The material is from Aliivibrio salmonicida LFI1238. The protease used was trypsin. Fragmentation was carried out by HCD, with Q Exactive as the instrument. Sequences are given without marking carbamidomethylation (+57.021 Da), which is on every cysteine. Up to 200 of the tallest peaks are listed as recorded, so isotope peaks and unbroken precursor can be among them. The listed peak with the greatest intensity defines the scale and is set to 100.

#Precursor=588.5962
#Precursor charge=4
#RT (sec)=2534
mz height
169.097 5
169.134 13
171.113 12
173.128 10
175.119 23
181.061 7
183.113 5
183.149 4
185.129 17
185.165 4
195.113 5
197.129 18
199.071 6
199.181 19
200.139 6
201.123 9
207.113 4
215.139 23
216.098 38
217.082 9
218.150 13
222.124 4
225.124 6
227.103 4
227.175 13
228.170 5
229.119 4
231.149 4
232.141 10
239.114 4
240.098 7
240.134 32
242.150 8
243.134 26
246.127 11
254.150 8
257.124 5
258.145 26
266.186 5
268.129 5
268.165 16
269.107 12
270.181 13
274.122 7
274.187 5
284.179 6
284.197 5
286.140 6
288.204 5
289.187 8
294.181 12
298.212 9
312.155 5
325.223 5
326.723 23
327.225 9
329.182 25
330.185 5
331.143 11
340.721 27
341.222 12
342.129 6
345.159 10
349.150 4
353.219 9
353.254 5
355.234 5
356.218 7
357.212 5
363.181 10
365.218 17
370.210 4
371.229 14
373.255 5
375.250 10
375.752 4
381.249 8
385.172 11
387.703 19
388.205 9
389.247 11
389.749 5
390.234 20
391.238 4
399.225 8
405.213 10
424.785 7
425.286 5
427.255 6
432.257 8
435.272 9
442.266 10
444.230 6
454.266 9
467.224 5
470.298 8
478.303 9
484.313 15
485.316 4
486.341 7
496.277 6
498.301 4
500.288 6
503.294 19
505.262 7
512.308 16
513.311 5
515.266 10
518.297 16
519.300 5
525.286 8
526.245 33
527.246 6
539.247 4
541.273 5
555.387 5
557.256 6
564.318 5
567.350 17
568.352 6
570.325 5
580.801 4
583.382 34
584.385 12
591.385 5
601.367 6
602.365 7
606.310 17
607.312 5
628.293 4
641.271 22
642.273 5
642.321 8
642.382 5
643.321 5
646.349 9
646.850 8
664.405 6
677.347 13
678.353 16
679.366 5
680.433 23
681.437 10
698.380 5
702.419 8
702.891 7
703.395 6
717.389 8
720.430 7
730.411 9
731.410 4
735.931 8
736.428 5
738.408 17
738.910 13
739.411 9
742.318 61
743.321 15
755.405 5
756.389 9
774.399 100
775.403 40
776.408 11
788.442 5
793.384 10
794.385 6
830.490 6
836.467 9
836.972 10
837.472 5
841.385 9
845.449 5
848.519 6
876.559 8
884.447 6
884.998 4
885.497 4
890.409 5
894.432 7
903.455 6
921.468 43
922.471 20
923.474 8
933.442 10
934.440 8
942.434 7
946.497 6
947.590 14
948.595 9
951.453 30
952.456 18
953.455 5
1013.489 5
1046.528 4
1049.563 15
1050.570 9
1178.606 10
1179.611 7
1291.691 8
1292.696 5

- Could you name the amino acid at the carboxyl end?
  Lysine (K)

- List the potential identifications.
  VKELLPPVAILEKFPATDTAAK (0.99)

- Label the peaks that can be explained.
  774.399 is y8; 921.468 is y9; 775.403 is y8 13C; 583.382 is b5; 340.721 is b6^2; 680.433 is b6; 922.471 is y9 13C; 390.234 is y4; 387.703 is y8^2; 606.310 is y6; 365.218 is PPVA internal; 738.408 is y14^2; 268.165 is PVA internal; 518.297 is LEKF internal; 484.313 is KELL internal; 1049.563 is y10; 947.590 is b9; 371.229 is KEL internal; 677.347 is y7; 218.150 is y2; 738.910 is y14^2 13C; 294.181 is PPV internal; 584.385 is b5 13C; 341.222 is b6^2 13C; 389.247 is b7^2; 776.408 is y8 13C2; 385.172 is PATD internal; 405.213 is EKF internal; 1178.606 is y11; 681.437 is b6 13C; 836.972 is y16^2 13C; 298.212 is AIL internal; 201.123 is y2-17; 739.411 is y14^2 13C2; 478.303 is PPVAI internal; 646.349 is y12^2; 756.389 is y8-18; 353.219 is KEL-18 internal; 836.467 is y16^2; 1050.570 is y10 13C; 948.595 is b9 13C; 388.205 is y8^2 13C; 525.286 is y10^2; 1291.691 is y12; 381.249 is PVAI internal; 923.474 is y9 13C2; 470.298 is b4; 876.559 is b8; 289.187 is y3; 646.850 is y12^2 13C; 702.891 is y13^2; 356.218 is ELL internal; 1179.611 is y11 13C; 505.262 is y5; 903.455 is y9-18; 200.139 is y2-18; 427.255 is AILE internal; 703.395 is y13^2 13C; 557.256 is PATDTA internal; 519.300 is LEKF internal 13C; 591.385 is PPVAIL internal; 228.170 is b2; 555.387 is a5; 1292.696 is y12 13C; 607.312 is y6 13C; 837.472 is y16^2 13C2; 357.212 is b3; 389.749 is b7^2 13C; 284.197 is VAI internal; 884.998 is y17^2; 580.801 is y11-18^2; 391.238 is y4 13C; 885.497 is y17^2 13C; 485.316 is KELL internal 13C

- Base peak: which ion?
  The signal at m/z 774.399 corresponds to y8, namely the last 8 residues (PATDTAAK), charge 1+.

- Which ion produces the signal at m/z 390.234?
  That peak, m/z 390.234, is y4: the last 4 residues (TAAK), charge 1+.

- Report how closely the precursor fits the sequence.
  The calculated m/z equals 588.5951; accordingly, the error equals +1.9 ppm.

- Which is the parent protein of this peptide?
  Phospho-2-dehydro-3-deoxyheptonate aldolase (aroG, B6ER72), residues 12 to 33.